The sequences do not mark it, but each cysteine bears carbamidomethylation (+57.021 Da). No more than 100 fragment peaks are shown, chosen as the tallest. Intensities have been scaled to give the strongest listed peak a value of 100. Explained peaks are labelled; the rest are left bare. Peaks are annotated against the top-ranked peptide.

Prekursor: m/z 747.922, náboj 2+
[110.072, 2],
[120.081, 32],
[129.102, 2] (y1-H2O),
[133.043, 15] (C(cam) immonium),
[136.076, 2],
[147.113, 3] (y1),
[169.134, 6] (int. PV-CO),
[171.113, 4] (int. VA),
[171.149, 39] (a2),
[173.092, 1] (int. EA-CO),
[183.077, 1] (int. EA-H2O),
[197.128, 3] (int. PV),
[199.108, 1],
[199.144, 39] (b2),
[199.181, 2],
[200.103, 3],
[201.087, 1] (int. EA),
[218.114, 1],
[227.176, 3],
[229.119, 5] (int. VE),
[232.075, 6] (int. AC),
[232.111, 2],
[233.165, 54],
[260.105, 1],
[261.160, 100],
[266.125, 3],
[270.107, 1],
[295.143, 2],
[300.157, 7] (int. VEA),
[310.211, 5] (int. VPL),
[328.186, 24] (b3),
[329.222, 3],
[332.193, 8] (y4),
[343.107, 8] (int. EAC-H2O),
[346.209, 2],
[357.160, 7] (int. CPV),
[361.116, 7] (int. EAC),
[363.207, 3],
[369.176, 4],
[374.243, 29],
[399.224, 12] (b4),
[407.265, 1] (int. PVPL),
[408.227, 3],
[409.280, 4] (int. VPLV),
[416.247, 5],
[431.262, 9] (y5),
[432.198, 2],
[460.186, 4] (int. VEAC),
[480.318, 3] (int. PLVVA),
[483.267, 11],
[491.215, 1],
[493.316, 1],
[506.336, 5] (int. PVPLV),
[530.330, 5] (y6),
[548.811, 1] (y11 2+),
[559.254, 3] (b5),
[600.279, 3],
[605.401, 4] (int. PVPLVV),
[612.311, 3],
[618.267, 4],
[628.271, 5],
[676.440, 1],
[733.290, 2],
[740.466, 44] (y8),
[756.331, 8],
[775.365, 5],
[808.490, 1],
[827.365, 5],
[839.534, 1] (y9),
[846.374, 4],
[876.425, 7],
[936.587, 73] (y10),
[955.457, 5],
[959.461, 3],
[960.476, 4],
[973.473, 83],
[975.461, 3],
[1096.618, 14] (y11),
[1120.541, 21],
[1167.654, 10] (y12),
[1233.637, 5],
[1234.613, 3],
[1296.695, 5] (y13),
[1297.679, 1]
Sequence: VVEACPVPLVVAGGK, confident, 99%
Mods: only the fixed ones | Theoretical neutral mass: 1493.8276 Da | Intensity explained: 46% | Backbone bonds with an ion: 10 of 14 | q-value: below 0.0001 | Order taken from the database: P8-L9, A12-G14

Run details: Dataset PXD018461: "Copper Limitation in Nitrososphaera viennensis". The sample derives from Nitrososphaera viennensis EN76. The sample: strain: EN76; material: cells; treatment: copper limitation (TETA chelator); time: 13 days; extract: TRIzol protein extract. The protein sample was treated with trypsin for digestion. The experiment used Q Exactive Plus as its mass spectrometer. Fragments with a clear isotope pattern were recalculated as singly charged ions.